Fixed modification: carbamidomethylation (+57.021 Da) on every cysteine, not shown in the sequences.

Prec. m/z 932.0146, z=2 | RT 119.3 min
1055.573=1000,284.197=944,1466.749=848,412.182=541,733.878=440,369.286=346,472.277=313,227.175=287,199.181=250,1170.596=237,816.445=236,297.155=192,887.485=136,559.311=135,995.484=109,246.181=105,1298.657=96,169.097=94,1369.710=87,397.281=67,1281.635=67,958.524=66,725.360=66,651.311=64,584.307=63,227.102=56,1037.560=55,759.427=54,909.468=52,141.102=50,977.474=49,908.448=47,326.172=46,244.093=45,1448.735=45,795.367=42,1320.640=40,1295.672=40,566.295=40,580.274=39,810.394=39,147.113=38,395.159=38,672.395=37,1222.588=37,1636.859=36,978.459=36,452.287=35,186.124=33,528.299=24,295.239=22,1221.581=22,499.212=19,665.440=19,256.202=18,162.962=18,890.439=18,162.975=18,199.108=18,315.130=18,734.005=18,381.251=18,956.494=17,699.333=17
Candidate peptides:
- LLGLPAQDPAAGSLSPEVK	99%
PTMs: none | Elemental formula: C83H139N21O27 | Precursor mass error: -0.2 ppm | Share of listed intensity explained: 88% | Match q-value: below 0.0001 | Neutral mass: 1862.015 Da
Peaks accounted for:
1055.573=1000 "y11",284.197=944 "b3",1466.749=848 "y15",412.182=541 "int. PAQD",733.878=440 "y15++",369.286=346 "a4",472.277=313 "y4",227.175=287 "b2",199.181=250 "a2",1170.596=237 "y12",816.445=236 "y8",297.155=192 "int. PAQ",887.485=136 "y9",559.311=135 "y5",995.484=109 "n/a",246.181=105 "y2",1298.657=96 "y13",169.097=94 "int. PA",1369.710=87 "y14",397.281=67 "b4",1281.635=67 "y13-NH3",958.524=66 "y10",725.360=66 "y15-NH3++",651.311=64 "n/a",584.307=63 "n/a",227.102=56 "int. PE",1037.560=55 "y11-H2O",759.427=54 "y7",909.468=52 "n/a",141.102=50 "int. PA-CO",977.474=49 "n/a",908.448=47 "n/a",326.172=46 "int. PEV",244.093=45 "int. QD",1448.735=45 "y15-H2O",795.367=42 "n/a",1320.640=40 "n/a",1295.672=40 "n/a",566.295=40 "n/a",580.274=39 "int. PAQDPA",810.394=39 "n/a",147.113=38 "y1",395.159=38 "n/a",672.395=37 "y6",1222.588=37 "n/a",1636.859=36 "y17",978.459=36 "n/a",452.287=35 "n/a",186.124=33 "n/a",528.299=24 "n/a",295.239=22 "n/a",1221.581=22 "n/a",499.212=19 "n/a",665.440=19 "n/a",256.202=18 "a3",162.962=18 "n/a",890.439=18 "n/a",162.975=18 "n/a",199.108=18 "int. PE-CO",315.130=18 "int. AQD",734.005=18 "n/a",381.251=18 "int. LGLP",956.494=17 "n/a",699.333=17 "n/a"

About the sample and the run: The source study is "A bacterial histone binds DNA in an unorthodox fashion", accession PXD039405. Sample details: organism: Bdellovibrio bacteriovorus; material: cells; extract: whole cell extract; method: Q Exactive, HCD, 120 min gradient. Proteins were proteolysed with trypsin. Note that fragmentation was by HCD.